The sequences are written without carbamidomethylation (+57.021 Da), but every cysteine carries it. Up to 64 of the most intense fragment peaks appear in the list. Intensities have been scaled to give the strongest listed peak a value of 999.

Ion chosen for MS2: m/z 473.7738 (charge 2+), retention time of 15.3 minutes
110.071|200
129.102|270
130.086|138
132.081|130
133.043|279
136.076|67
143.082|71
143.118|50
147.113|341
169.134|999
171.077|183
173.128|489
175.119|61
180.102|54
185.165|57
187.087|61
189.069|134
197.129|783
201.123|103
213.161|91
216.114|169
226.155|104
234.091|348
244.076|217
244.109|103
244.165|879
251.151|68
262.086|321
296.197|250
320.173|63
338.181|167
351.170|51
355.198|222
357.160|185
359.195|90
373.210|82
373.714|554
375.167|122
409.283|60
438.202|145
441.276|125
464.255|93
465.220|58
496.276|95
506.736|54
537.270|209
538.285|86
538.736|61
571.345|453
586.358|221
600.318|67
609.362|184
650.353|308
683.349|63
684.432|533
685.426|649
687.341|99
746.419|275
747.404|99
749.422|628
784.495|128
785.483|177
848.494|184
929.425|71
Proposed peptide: PVVIVSGM[Oxidation]K via the M+1 peak (confidence 85%); else something unlisted (confidence 15%)
Mods: oxidation on M8
Measured neutral mass: 945.533 Da (M+1 peak)
Order taken from the database: G7-M8
Interpreted peaks: {"y(1)": 147.113, "y(3)": 351.170, "y(4)": 438.202, "y(5)": 537.270, "y(6)": 650.353, "y(7)": 749.422, "y(8)": 848.494, "b(2)": 197.129, "b(3)": 296.197, "b(4)": 409.283, "y(1)-H2O": 129.102, "y(1)-NH3": 130.086, "y(6)-CH4SO": 586.358, "y(7)-CH4SO": 685.426, "y(8)-CH4SO": 784.495, "a(2)": 169.134, "prec-CH4SO^2+": 441.276}
Probable second peptide in the scan: SIHLSYVK/2 at m/z 473.77, with b(2) 201.123, b(3) 338.181, y(4) 496.276, y(5) 609.362, y(6) 746.419

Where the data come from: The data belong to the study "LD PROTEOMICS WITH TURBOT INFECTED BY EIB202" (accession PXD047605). Sample origin: Scophthalmus maximus. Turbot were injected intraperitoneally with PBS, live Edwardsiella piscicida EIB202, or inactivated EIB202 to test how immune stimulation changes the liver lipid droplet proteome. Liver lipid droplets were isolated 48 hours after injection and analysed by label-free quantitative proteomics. Experimental condition: material: liver lipid droplets; time: 48 hours post-injection; treatment: PBS injection (control). Cleaved with trypsin. Spectra were acquired by HCD fragmentation; the instrument was Q Exactive HF.